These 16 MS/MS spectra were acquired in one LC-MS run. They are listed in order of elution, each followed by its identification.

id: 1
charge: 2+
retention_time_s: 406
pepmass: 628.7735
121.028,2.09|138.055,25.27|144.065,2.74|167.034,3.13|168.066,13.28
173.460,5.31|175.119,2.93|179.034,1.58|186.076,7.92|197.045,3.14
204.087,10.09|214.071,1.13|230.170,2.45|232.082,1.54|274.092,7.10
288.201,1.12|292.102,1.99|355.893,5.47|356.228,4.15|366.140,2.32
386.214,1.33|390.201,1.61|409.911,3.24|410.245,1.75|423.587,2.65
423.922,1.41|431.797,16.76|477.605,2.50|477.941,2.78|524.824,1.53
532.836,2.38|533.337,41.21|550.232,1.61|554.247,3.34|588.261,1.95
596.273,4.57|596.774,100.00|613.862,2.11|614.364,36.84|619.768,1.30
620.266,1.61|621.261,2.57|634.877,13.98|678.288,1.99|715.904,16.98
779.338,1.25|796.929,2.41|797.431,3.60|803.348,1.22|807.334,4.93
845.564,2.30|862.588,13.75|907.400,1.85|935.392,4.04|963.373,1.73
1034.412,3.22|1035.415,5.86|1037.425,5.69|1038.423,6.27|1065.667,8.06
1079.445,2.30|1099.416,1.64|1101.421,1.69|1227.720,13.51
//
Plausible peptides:
* [TMT6plex]-C[Carbamidomethyl]C[Carbamidomethyl]QEQM[Oxidation]R, very likely, 90%
Mass error: +1.1 ppm
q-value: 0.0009
Peak labels: 175.119 is y1; 390.201 is b1; 550.232 is b2; 678.288 is b3; 807.334 is b4; 935.392 is b5; 386.214 is y3-CH4SO; 803.348 is y6-CH4SO; 779.338 is a4; 907.400 is a5; 596.774 is prec-CH4SO^2; 619.768 is prec-H2O^2; 230.170 is intact tag; 620.266 is prec-H2O^2 isotope

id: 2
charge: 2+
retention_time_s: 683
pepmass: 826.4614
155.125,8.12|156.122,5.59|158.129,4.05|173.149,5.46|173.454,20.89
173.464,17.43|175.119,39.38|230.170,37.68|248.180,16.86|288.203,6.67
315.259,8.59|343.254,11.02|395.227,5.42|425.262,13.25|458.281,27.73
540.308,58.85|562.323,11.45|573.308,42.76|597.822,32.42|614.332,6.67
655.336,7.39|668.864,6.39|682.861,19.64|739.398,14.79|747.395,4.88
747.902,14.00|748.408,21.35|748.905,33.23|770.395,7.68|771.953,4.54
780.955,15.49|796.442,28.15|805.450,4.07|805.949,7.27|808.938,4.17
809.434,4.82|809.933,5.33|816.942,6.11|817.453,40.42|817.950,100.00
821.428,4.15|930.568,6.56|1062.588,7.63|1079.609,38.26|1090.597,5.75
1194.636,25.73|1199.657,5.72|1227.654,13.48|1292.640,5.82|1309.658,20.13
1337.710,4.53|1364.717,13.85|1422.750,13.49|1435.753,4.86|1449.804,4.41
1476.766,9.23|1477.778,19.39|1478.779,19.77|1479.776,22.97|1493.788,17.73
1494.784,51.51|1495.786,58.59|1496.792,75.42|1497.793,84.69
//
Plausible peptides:
* [TMT6plex]-IDDK[TMT6plex]C[Carbamidomethyl]HHLR, near certain, 99%
Mass error: +3.2 ppm
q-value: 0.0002
Peak labels: 175.119 is y1; 288.203 is y2; 425.262 is y3; 562.323 is y4; 1079.609 is y6; 540.308 is y6^2; 1194.636 is y7; 597.822 is y7^2; 1309.658 is y8; 655.336 is y8^2; 343.254 is b1; 458.281 is b2; 573.308 is b3; 930.568 is b4; 1090.597 is b5; 1227.654 is b6; 614.332 is b6^2; 1364.717 is b7; 682.861 is b7^2; 739.398 is b8^2; 1062.588 is y6-NH3; 1292.640 is y8-NH3; 315.259 is a1; 1199.657 is a6; 817.453 is prec-H2O^2; 817.950 is prec-NH3^2; 230.170 is intact tag

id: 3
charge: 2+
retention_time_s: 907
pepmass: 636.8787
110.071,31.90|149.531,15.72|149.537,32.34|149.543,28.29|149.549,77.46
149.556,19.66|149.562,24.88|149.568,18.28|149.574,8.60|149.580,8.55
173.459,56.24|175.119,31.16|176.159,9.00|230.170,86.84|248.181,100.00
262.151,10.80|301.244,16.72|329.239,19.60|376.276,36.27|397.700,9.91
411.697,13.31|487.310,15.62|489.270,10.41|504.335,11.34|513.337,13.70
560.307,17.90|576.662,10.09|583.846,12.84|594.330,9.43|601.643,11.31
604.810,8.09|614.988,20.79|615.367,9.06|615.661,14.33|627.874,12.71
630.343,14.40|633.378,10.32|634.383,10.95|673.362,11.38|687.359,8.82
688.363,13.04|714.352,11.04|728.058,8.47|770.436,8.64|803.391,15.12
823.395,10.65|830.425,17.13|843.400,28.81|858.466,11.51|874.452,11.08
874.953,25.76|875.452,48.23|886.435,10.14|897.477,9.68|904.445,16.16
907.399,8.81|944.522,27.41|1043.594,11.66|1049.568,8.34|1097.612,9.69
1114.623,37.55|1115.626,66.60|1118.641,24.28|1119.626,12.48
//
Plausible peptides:
* [TMT6plex]-VGTLC[Carbamidomethyl]HK[TMT6plex], very likely, 90%
Mass error: +0.2 ppm
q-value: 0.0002
Peak labels: 376.276 is y1; 513.337 is y2; 673.362 is y3; 944.522 is y6; 329.239 is b1; 487.310 is b3; 897.477 is b6; 301.244 is a1; 627.874 is prec-H2O^2; 110.071 is immonium H; 230.170 is intact tag

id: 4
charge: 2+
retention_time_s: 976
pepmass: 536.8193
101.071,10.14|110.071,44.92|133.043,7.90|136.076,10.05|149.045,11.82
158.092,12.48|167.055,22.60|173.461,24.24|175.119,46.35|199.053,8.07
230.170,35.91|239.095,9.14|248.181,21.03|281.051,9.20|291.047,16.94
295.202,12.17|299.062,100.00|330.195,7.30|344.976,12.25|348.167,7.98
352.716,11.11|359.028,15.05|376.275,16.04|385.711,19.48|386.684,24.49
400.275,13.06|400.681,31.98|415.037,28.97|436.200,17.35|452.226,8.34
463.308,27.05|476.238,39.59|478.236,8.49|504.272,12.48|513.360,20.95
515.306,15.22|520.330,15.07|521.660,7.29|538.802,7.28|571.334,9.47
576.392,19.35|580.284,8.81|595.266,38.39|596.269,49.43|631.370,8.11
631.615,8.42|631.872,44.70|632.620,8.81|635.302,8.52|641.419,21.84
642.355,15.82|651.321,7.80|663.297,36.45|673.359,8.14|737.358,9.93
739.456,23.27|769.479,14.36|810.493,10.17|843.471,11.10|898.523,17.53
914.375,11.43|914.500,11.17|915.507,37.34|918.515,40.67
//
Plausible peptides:
* [TMT6plex]-GILQQER, very likely, 90%
Mass error: +0.1 ppm
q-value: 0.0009
Peak labels: 175.119 is y1; 673.359 is y5; 400.275 is b2; 513.360 is b3; 641.419 is b4; 769.479 is b5; 898.523 is b6; 158.092 is y1-NH3; 101.071 is immonium Q; 230.170 is intact tag
Likely also present: [TMT6plex]-TDGC[Carbamidomethyl]HAYLSK[TMT6plex] (3+, m/z 537.29): 376.275 is y1; 463.308 is y2; 576.392 is y3; 663.297 is b4; 739.456 is y4; 810.493 is y5

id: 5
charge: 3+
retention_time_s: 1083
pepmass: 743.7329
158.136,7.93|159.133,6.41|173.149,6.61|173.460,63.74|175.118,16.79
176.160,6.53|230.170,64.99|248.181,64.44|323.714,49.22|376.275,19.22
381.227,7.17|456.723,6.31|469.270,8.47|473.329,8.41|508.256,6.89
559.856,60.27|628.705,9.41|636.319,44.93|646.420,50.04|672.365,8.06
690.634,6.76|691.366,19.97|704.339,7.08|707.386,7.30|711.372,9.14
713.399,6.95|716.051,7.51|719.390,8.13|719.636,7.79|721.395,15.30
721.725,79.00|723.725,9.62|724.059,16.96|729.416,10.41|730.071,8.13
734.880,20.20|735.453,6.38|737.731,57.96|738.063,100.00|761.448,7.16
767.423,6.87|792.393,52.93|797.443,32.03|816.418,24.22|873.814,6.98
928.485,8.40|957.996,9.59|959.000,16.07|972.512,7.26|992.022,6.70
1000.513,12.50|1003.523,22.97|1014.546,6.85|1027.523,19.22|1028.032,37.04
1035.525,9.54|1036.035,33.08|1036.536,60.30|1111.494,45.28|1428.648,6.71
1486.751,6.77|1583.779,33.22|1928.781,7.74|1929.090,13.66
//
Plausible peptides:
* [TMT6plex]-GSFDISC[Carbamidomethyl]DK[TMT6plex]DNK[TMT6plex]R, near certain, 99%
Mass error: -2.7 ppm
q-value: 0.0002
Peak labels: 175.118 is y1; 646.420 is y3; 323.714 is y3^2; 761.448 is y4; 381.227 is y4^2; 559.856 is y5^2; 797.443 is y9^2; 928.485 is y11^2; 636.319 is b4; 1111.494 is b8; 734.880 is b9^2; 1583.779 is b10; 792.393 is b10^2; 737.731 is prec-H2O^3; 738.063 is prec-NH3^3; 230.170 is intact tag

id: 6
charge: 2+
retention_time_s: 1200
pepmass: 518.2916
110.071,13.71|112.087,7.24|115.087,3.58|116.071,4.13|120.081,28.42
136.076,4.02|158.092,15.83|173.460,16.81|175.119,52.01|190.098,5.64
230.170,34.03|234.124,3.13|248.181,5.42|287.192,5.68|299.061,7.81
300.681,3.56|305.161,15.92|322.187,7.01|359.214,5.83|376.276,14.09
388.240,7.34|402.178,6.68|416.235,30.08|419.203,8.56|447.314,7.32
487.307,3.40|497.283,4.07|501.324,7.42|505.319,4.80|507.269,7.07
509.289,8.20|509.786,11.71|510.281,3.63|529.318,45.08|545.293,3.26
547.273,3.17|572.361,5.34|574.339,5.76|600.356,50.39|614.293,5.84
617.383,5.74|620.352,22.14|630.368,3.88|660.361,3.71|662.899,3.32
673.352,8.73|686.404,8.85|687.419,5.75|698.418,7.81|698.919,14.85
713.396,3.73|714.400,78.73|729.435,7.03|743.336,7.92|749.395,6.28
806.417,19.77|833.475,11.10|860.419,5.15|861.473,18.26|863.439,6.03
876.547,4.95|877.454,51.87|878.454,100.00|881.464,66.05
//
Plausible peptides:
* [TMT6plex]-GELANFR, near certain, 99%
Mass error: -2.4 ppm
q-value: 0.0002
Peak labels: 175.119 is y1; 322.187 is y2; 507.269 is y4; 620.352 is y5; 749.395 is y6; 287.192 is b1; 416.235 is b2; 529.318 is b3; 600.356 is b4; 714.400 is b5; 861.473 is b6; 158.092 is y1-NH3; 305.161 is y2-NH3; 419.203 is y3-NH3; 388.240 is a2; 501.324 is a3; 572.361 is a4; 686.404 is a5; 833.475 is a6; 509.289 is prec-H2O^2; 112.087 is immonium R-NH3; 120.081 is immonium F; 230.170 is intact tag

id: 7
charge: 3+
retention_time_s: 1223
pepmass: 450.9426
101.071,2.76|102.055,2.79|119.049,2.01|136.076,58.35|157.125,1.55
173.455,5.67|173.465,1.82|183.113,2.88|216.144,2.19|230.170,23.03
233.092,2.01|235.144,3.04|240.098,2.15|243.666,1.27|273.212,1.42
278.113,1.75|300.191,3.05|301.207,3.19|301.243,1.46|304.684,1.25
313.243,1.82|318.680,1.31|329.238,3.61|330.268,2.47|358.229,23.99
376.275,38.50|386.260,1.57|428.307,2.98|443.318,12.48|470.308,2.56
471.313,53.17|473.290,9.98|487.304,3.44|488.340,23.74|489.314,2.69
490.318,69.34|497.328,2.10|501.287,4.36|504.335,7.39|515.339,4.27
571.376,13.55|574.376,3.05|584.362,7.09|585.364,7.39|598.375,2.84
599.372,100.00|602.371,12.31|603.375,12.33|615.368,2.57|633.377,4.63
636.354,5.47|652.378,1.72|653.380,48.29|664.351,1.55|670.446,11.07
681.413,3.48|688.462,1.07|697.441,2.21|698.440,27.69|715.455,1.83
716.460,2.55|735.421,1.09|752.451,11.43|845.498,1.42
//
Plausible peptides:
* [TMT6plex]-AGLQVYNK[TMT6plex], near certain, 99%
Mass error: -1.0 ppm
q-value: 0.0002
Peak labels: 376.275 is y1; 490.318 is y2; 653.380 is y3; 752.451 is y4; 301.207 is b1; 358.229 is b2; 471.313 is b3; 599.372 is b4; 698.440 is b5; 473.290 is y2-NH3; 636.354 is y3-NH3; 318.680 is y3-NH3^2; 735.421 is y4-NH3; 681.413 is b5-NH3; 273.212 is a1; 443.318 is a3; 571.376 is a4; 670.446 is a5; 278.113 is int. YN; 101.071 is immonium Q; 136.076 is immonium Y; 230.170 is intact tag
Likely also present: [TMT6plex]-VVSSIEQK[TMT6plex] (3+, m/z 449.95): 428.307 is b2; 504.335 is y2; 515.339 is b3; 602.371 is b4; 633.377 is y3; 715.455 is b5

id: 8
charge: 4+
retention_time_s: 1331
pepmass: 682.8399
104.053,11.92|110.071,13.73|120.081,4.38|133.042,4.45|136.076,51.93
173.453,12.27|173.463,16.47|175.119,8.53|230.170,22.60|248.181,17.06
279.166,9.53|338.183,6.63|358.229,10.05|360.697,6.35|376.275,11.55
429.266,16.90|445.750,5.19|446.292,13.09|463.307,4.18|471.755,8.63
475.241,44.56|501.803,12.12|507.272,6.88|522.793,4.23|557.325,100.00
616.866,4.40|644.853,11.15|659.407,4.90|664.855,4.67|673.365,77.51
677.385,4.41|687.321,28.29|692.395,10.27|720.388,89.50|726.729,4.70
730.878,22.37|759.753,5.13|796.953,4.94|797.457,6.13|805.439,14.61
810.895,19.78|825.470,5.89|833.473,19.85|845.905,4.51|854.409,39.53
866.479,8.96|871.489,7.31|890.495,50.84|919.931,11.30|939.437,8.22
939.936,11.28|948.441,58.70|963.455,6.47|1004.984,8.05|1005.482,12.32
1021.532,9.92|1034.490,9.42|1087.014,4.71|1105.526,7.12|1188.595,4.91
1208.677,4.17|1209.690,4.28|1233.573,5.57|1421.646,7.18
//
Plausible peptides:
* [TMT6plex]-QAQYLGMSC[Carbamidomethyl]DGPFK[TMT6plex]PDHYR, near certain, 99%
Mass error: +0.1 ppm
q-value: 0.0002
Peak labels: 175.119 is y1; 338.183 is y2; 475.241 is y3; 687.321 is y5; 522.793 is y6^2; 644.853 is y8^2; 673.365 is y9^2; 730.878 is y10^2; 810.895 is y11^2; 854.409 is y12^2; 919.931 is y13^2; 948.441 is y14^2; 1004.984 is y15^2; 358.229 is b1; 429.266 is b2; 557.325 is b3; 720.388 is b4; 833.473 is b5; 890.495 is b6; 1021.532 is b7; 664.855 is y9-NH3^2; 939.437 is y14-H2O^2; 939.936 is y14-NH3^2; 692.395 is a4; 659.407 is int. GPFK[TMT6plex]; 104.053 is immonium M; 110.071 is immonium H; 120.081 is immonium F; 133.042 is immonium C(cam); 136.076 is immonium Y; 230.170 is intact tag; 1005.482 is y15^2 isotope

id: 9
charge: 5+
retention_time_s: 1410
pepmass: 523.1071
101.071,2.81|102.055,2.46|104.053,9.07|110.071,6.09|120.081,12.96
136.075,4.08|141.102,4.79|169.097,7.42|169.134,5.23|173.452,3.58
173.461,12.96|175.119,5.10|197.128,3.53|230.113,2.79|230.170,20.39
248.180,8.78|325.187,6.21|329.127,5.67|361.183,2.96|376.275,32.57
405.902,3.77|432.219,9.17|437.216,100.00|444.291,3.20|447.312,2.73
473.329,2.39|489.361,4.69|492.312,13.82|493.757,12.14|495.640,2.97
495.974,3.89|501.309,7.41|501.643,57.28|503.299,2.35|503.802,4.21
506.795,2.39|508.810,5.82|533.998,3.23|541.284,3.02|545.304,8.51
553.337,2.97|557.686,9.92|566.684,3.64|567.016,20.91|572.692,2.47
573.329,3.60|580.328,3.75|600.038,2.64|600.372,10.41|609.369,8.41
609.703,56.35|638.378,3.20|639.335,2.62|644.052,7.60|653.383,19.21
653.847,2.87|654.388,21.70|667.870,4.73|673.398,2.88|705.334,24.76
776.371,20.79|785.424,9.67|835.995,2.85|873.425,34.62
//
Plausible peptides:
* [TMT6plex]-VSK[TMT6plex]NEEK[TMT6plex]PVQMMFK[TMT6plex], near certain, 99%
Mass error: -2.2 ppm
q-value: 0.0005
Peak labels: 376.275 is y1; 654.388 is y3; 785.424 is y4; 444.291 is b4^2; 508.810 is b5^2; 573.329 is b6^2; 501.643 is b7^3; 533.998 is b8^3; 567.016 is b9^3; 609.703 is b10^3; 653.383 is b11^3; 325.187 is int. PVQ; 101.071 is immonium Q; 102.055 is immonium E; 104.053 is immonium M; 120.081 is immonium F; 230.170 is intact tag

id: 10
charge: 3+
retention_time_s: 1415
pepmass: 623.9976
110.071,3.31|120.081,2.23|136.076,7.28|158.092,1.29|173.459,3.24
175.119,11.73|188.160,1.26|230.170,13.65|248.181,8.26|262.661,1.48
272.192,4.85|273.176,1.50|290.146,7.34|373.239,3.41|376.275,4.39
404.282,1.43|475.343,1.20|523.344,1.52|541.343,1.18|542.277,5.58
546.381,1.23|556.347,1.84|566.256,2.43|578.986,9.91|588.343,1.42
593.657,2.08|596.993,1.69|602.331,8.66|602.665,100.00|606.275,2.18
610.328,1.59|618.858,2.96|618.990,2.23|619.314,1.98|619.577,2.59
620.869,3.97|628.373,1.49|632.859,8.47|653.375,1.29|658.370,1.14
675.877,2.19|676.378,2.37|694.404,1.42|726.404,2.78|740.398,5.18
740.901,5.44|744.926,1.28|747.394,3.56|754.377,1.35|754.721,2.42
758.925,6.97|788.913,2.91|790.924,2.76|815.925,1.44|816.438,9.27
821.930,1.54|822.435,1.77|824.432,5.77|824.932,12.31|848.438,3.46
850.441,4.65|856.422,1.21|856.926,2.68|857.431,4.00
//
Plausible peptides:
* [TMT6plex]-M[Oxidation]NDIVK[TMT6plex]EFEDR, very likely, 90%
Mass error: +0.1 ppm
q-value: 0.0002
Peak labels: 175.119 is y1; 290.146 is y2; 566.256 is y4; 632.859 is y8^2; 747.394 is y10^2; 606.275 is b3; 588.343 is b6^2; 726.404 is b8^2; 790.924 is b9^2; 848.438 is b10^2; 158.092 is y1-NH3; 542.277 is b3-CH4SO; 602.665 is prec-CH4SO^3; 120.081 is immonium F; 230.170 is intact tag

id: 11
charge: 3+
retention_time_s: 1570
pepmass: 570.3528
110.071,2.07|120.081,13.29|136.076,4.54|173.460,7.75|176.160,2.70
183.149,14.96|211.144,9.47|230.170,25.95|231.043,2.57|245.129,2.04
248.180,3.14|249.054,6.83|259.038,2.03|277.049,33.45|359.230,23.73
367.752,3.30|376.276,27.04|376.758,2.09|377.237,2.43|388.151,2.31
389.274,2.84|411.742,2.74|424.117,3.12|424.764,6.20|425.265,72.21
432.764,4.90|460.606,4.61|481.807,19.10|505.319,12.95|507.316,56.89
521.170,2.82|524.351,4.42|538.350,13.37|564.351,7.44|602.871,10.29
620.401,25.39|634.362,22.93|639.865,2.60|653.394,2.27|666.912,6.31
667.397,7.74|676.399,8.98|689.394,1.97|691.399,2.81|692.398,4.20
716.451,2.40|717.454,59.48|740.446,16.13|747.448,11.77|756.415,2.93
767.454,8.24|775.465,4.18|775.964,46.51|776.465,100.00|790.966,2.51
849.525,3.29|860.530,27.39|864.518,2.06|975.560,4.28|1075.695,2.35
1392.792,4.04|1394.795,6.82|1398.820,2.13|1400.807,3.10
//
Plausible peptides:
* [TMT6plex]-FK[TMT6plex]DLIEEK[TMT6plex], near certain, 99%
Mass error: -0.8 ppm
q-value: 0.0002
Peak labels: 376.276 is y1; 505.319 is y2; 634.362 is y3; 747.448 is y4; 860.530 is y5; 975.560 is y6; 666.912 is y7^2; 377.237 is b1; 367.752 is b2^2; 849.525 is b3; 425.265 is b3^2; 481.807 is b4^2; 1075.695 is b5; 538.350 is b5^2; 602.871 is b6^2; 667.397 is b7^2; 564.351 is prec-H2O^3; 120.081 is immonium F; 230.170 is intact tag

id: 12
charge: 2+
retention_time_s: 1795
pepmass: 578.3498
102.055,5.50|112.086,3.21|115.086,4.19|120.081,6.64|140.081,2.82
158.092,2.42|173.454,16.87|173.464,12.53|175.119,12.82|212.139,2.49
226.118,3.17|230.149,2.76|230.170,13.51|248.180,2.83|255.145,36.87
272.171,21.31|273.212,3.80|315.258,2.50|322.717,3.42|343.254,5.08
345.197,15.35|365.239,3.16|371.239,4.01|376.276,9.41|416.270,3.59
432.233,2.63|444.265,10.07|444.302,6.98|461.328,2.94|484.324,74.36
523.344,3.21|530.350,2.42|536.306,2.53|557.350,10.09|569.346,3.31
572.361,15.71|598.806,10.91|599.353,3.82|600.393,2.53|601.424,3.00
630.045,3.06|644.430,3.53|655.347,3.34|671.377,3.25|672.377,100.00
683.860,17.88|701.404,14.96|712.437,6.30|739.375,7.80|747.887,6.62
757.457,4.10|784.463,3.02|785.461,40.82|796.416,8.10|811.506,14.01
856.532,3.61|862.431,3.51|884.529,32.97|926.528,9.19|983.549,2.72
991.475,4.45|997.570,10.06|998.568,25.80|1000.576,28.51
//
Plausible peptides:
* [TMT6plex]-DVLDLVPR, near certain, 99%
Mass error: -1.0 ppm
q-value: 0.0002
Peak labels: 175.119 is y1; 272.171 is y2; 371.239 is y3; 484.324 is y4; 599.353 is y5; 712.437 is y6; 811.506 is y7; 345.197 is b1; 444.265 is b2; 557.350 is b3; 672.377 is b4; 785.461 is b5; 884.529 is b6; 158.092 is y1-NH3; 255.145 is y2-NH3; 416.270 is a2; 856.532 is a6; 569.346 is prec-H2O^2; 112.086 is immonium R-NH3; 230.170 is intact tag

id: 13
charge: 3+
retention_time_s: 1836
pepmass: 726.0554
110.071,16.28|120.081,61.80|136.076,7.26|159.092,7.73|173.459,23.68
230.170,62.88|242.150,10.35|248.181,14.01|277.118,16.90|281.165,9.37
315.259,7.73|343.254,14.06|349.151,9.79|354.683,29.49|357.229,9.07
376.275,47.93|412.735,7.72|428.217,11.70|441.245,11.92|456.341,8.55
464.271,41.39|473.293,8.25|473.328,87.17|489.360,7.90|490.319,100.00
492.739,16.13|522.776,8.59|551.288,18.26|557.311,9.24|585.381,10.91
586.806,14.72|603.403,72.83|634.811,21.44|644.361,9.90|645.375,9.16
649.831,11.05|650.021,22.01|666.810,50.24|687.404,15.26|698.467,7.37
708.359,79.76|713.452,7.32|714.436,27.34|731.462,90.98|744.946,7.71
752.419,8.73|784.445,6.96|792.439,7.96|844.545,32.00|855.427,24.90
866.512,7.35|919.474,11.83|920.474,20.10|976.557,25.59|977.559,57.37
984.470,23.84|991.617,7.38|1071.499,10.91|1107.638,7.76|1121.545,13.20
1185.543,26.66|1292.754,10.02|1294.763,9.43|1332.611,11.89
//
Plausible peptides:
* [TMT6plex]-YAPM[Oxidation]FESNFIQINK[TMT6plex], near certain, 99%
Mass error: +0.2 ppm
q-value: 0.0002
Peak labels: 376.275 is y1; 490.319 is y2; 603.403 is y3; 731.462 is y4; 844.545 is y5; 991.617 is y6; 464.271 is b2; 708.359 is b4; 855.427 is b5; 984.470 is b6; 1071.499 is b7; 1185.543 is b8; 1332.611 is b9; 473.293 is y2-NH3; 713.452 is y4-H2O; 714.436 is y4-NH3; 644.361 is b4-CH4SO; 920.474 is b6-CH4SO; 1121.545 is b8-CH4SO; 242.150 is int. IQ; 277.118 is int. FE; 349.151 is int. SNF; 120.081 is immonium F; 136.076 is immonium Y; 230.170 is intact tag

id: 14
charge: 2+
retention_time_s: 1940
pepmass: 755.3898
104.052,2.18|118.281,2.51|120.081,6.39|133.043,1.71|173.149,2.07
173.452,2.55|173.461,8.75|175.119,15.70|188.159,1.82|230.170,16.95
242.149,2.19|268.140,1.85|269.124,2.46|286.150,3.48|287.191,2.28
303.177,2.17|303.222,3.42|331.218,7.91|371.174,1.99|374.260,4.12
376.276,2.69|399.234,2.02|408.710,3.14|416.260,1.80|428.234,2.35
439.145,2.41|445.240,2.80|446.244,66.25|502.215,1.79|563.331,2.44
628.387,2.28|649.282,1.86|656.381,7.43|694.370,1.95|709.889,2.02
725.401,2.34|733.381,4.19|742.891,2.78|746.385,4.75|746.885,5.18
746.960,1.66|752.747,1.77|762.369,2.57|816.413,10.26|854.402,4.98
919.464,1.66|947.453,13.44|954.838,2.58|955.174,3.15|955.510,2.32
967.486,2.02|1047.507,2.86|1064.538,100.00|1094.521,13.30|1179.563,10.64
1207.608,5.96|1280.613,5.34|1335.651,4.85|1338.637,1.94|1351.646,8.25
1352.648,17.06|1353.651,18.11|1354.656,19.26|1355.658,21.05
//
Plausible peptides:
* [TMT6plex]-TDPIC[Carbamidomethyl]MFLQR, near certain, 99%
Mass error: -2.1 ppm
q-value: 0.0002
Peak labels: 175.119 is y1; 303.177 is y2; 416.260 is y3; 563.331 is y4; 694.370 is y5; 854.402 is y6; 967.486 is y7; 1064.538 is y8; 1179.563 is y9; 331.218 is b1; 446.244 is b2; 656.381 is b4; 816.413 is b5; 947.453 is b6; 1094.521 is b7; 1207.608 is b8; 286.150 is y2-NH3; 399.234 is y3-NH3; 1047.507 is y8-NH3; 428.234 is b2-H2O; 303.222 is a1; 628.387 is a4; 919.464 is a6; 746.385 is prec-H2O^2; 746.885 is prec-NH3^2; 242.149 is int. LQ; 371.174 is int. PIC[Carbamidomethyl]; 439.145 is int. C[Carbamidomethyl]MF; 502.215 is int. PIC[Carbamidomethyl]M; 649.282 is int. PIC[Carbamidomethyl]MF; 762.369 is int. PIC[Carbamidomethyl]MFL; 104.052 is immonium M; 120.081 is immonium F; 133.043 is immonium C(cam); 230.170 is intact tag

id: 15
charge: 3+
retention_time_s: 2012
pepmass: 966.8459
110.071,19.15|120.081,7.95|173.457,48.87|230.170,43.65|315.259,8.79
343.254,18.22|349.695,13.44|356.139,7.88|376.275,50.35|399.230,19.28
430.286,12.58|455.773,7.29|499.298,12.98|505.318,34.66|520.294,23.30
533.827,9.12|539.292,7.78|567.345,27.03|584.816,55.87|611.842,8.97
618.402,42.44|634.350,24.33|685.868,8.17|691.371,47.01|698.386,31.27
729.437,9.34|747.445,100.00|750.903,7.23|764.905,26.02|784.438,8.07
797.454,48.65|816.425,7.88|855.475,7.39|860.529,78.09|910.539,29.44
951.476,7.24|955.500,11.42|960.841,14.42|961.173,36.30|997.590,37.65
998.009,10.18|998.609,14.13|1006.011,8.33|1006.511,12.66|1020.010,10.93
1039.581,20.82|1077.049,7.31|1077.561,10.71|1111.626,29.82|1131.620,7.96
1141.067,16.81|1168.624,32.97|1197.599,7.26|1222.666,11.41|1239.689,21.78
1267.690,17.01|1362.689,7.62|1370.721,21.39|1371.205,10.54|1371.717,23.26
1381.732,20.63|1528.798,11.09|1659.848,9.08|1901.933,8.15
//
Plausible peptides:
* [TMT6plex]-ISHMVIEEVNFMQNHLEIEK[TMT6plex], near certain, 99%
Mass error: -0.9 ppm
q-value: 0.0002
Peak labels: 376.275 is y1; 505.318 is y2; 618.402 is y3; 747.445 is y4; 860.529 is y5; 997.590 is y6; 499.298 is y6^2; 1111.626 is y7; 1239.689 is y8; 1370.721 is y9; 685.868 is y9^2; 816.425 is y11^2; 343.254 is b1; 430.286 is b2; 567.345 is b3; 698.386 is b4; 349.695 is b4^2; 797.454 is b5; 399.230 is b5^2; 910.539 is b6; 455.773 is b6^2; 1039.581 is b7; 520.294 is b7^2; 1168.624 is b8; 584.816 is b8^2; 1267.690 is b9; 634.350 is b9^2; 1381.732 is b10; 691.371 is b10^2; 1528.798 is b11; 764.905 is b11^2; 1659.848 is b12; 1901.933 is b14; 951.476 is b14^2; 1020.010 is b15^2; 1141.067 is b17^2; 729.437 is y4-H2O; 1222.666 is y8-NH3; 315.259 is a1; 960.841 is prec-H2O^3; 961.173 is prec-NH3^3; 356.139 is int. SHM; 110.071 is immonium H; 120.081 is immonium F; 230.170 is intact tag; 1371.717 is y9 isotope

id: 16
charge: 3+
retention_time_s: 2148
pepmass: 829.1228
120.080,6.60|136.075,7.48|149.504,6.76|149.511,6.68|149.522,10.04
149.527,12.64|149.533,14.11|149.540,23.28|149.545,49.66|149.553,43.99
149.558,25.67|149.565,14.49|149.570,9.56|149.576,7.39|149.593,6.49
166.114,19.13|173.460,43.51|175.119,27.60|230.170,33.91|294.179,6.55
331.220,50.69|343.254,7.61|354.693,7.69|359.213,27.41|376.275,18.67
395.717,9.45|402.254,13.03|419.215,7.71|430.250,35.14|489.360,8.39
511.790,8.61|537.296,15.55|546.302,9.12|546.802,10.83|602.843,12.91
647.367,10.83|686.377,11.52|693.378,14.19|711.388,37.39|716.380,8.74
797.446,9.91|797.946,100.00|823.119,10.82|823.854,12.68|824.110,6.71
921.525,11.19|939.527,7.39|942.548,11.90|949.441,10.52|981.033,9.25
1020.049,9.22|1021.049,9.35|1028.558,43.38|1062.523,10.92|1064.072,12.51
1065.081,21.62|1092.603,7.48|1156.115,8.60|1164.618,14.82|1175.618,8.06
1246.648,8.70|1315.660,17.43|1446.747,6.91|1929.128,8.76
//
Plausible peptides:
* [TMT6plex]-EAPPSPLTSLALLEEYVDRR, very likely, 90%
Mass error: +1.6 ppm
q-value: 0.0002
Peak labels: 175.119 is y1; 331.220 is y2; 166.114 is y2^2; 354.693 is y5^2; 419.215 is y6^2; 1028.558 is y18^2; 1064.072 is y19^2; 359.213 is b1; 430.250 is b2; 711.388 is b5; 921.525 is b7; 1156.115 is b19^2; 949.441 is y7-NH3; 1062.523 is y8-NH3; 1246.648 is y10-NH3; 1446.747 is y12-NH3; 1020.049 is y18-NH3^2; 693.378 is b5-H2O; 402.254 is a2; 823.119 is prec-H2O^3; 136.075 is immonium Y; 230.170 is intact tag

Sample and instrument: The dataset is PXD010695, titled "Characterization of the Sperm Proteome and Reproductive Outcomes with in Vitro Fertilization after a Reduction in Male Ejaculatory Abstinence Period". Organism: Homo sapiens. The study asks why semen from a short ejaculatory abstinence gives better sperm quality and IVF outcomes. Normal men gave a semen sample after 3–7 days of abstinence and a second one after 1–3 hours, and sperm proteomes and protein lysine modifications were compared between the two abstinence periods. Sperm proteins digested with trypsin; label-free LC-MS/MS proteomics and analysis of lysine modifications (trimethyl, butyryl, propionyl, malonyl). Sample details: material: sperm from semen; clinical group: normal. The peptides result from digestion with trypsin. Instrument used: Orbitrap Fusion. Fragmentation used: HCD.